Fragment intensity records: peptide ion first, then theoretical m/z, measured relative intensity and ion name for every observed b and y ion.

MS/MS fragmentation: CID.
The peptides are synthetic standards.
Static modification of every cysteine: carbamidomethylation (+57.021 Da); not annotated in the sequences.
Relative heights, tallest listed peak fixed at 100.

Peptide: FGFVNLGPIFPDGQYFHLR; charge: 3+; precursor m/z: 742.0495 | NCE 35
213.135   1 y3 2+;
288.203   1 y2;
352.166   10 b3;
368.200   1 y5 2+;
425.262   3 y3;
432.230   1 y6 2+;
451.234   5 b4;
460.741   3 y7 2+;
518.254   1 y8 2+;
565.277   6 b5;
566.780   17 y9 2+;
572.330   4 y4;
640.315   20 y10 2+;
678.361   10 b6;
735.382   3 b7;
735.394   3 y5;
773.894   100 y13 2+;
830.436   60 y14 2+;
832.435   6 b8;
863.452   1 y6;
920.474   5 y7;
936.991   21 y16 2+;
945.519   3 b9;
968.973   2 b17 2+;
1025.515   2 b18 2+;
1035.501   2 y8;
1092.588   3 b10;
1132.553   14 y9;
1279.622   2 y10;
1304.667   1 b12;
1361.689   1 b13;
1392.706   1 y11;
1489.747   1 b14;
1489.759   1 y12;
1546.780   1 y13;
1652.811   1 b15;
1799.879   1 b16

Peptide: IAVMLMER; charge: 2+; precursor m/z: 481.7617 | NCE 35
175.119   15 y1;
185.128   33 b2;
284.197   20 b3;
304.162   9 y2;
340.167   2 y5 2+;
389.701   51 y6 2+;
415.237   17 b4;
425.220   3 y7 2+;
435.202   37 y3;
528.321   20 b5;
548.286   41 y4;
659.362   5 b6;
679.327   61 y5;
778.395   100 y6;
788.404   23 b7;
849.432   11 y7

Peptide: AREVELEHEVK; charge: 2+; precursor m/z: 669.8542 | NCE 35
228.146   2 b2;
246.181   6 y2;
293.153   1 b5 2+;
321.166   1 y5 2+;
357.188   5 b3;
375.224   1 y3;
414.217   1 b7 2+;
442.230   1 y7 2+;
456.257   1 b4;
482.746   27 b8 2+;
512.283   10 y4;
547.267   100 b9 2+;
556.285   1 y9 2+;
585.299   9 b5;
596.801   55 b10 2+;
634.336   1 y10 2+;
641.325   4 y5;
698.383   5 b6;
754.409   5 y6;
827.426   25 b7;
883.452   1 y7;
964.485   11 b8;
982.520   2 y8;
1093.527   23 b9;
1111.563   3 y9;
1192.596   4 b10

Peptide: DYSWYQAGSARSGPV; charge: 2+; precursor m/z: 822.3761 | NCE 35
272.160   3 y3;
279.098   3 b2;
337.185   1 y7 2+;
359.193   14 y4;
366.130   5 b3;
401.214   1 y9 2+;
465.244   4 y10 2+;
515.294   61 y5;
546.775   5 y11 2+;
552.209   6 b4;
586.331   40 y6;
639.815   25 y12 2+;
643.283   2 b11 2+;
673.363   33 y7;
683.331   43 y13 2+;
715.272   28 b5;
715.310   28 b13 2+;
730.384   100 y8;
763.837   7 b14 2+;
764.863   13 y14 2+;
801.421   68 y9;
843.331   14 b6;
914.368   42 b7;
929.480   57 y10;
971.389   14 b8;
1058.421   20 b9;
1092.543   60 y11;
1129.458   21 b10;
1278.623   6 y12;
1285.560   50 b11;
1365.655   4 y13;
1372.592   15 b12;
1429.613   23 b13

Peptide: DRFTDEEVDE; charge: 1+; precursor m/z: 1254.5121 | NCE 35
419.204   1 b3;
520.251   9 b4;
620.241   1 y5;
635.278   39 b5;
764.321   8 b6;
836.316   1 y7;
893.364   11 b7;
983.384   1 y8;
992.432   23 b8;
1107.459   100 b9;
1139.485   86 y9

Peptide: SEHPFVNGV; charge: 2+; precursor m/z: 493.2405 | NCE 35
175.108   44 y2;
217.082   13 b2;
226.100   10 b4 2+;
289.151   30 y3;
349.169   2 b6 2+;
354.141   30 b3;
385.203   5 y7 2+;
388.219   6 y4;
406.190   18 b7 2+;
434.701   71 b8 2+;
449.725   1 y8 2+;
451.194   2 b4;
535.287   1 y5;
598.262   35 b5;
632.340   20 y6;
697.330   100 b6;
769.399   6 y7;
811.373   72 b7;
868.395   34 b8

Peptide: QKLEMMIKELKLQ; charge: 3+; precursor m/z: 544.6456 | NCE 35
147.076   1 y1;
250.147   1 b4 2+;
251.173   1 y4 2+;
257.161   1 b2;
260.160   7 y2;
315.668   1 b5 2+;
315.695   1 y5 2+;
370.245   1 b3;
379.742   21 y6 2+;
381.188   2 b6 2+;
388.255   5 y3;
436.284   11 y7 2+;
437.730   1 b7 2+;
499.287   2 b4;
501.340   25 y4;
501.777   25 b8 2+;
501.804   25 y8 2+;
567.325   54 y9 2+;
622.841   4 b10 2+;
630.328   34 b5;
630.382   34 y5;
631.846   31 y10 2+;
686.888   2 b11 2+;
688.388   100 y11 2+;
743.430   11 b12 2+;
752.435   3 y12 2+;
758.477   13 y6;
761.368   1 b6;
871.561   3 y7;
874.453   3 b7;
1002.547   1 b8;
1002.602   1 y8;
1131.590   1 b9;
1133.642   1 y9;
1244.674   1 b10